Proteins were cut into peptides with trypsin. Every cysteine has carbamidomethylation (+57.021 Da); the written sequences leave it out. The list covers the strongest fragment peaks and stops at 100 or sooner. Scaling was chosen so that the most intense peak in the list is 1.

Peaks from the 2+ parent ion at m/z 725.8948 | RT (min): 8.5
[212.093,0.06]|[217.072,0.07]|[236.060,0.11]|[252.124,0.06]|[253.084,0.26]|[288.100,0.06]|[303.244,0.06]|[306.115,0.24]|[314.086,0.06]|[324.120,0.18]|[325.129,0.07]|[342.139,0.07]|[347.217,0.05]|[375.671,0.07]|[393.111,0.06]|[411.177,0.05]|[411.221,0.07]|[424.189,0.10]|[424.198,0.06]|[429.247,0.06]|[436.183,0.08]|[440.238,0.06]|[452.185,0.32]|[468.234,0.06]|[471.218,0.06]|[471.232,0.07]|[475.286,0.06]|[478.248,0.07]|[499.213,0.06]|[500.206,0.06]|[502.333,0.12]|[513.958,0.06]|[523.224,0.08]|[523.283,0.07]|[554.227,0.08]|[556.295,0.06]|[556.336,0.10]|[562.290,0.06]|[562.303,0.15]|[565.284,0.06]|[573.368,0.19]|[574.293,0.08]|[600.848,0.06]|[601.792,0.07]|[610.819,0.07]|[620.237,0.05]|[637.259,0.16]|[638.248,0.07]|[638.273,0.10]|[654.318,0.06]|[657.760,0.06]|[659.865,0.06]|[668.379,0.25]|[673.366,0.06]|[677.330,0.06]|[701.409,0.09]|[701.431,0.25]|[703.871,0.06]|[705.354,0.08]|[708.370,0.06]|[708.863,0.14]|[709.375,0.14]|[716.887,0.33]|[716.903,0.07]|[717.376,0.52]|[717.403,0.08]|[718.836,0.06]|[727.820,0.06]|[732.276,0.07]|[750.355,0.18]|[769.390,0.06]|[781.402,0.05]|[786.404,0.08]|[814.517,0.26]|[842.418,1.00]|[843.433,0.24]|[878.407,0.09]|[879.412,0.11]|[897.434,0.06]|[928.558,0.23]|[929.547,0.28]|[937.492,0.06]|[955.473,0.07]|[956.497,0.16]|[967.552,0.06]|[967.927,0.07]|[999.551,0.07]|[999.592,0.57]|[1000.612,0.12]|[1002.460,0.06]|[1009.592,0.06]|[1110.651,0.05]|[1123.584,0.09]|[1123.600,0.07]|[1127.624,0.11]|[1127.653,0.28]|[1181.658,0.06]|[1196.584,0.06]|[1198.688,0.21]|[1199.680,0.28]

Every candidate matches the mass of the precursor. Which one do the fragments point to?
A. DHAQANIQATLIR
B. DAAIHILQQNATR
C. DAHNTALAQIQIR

A
b and y ions matched in the spectrum: 14 for A, 2 for B and 2 for C.

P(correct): 0.99
Ions assigned:
502.333	y4
573.368	y5
701.431	y6
814.517	y7
928.558	y8
999.592	y9
1127.653	y10
1198.688	y11
668.379	y12++
452.185	b4
523.224	b5
637.259	b6
750.355	b7
878.407	b8
556.336	y5-NH3
1181.658	y11-NH3
659.865	y12-NH3++
306.115	b3-H2O
620.237	b6-NH3
716.887	prec-H2O++
717.376	prec-NH3++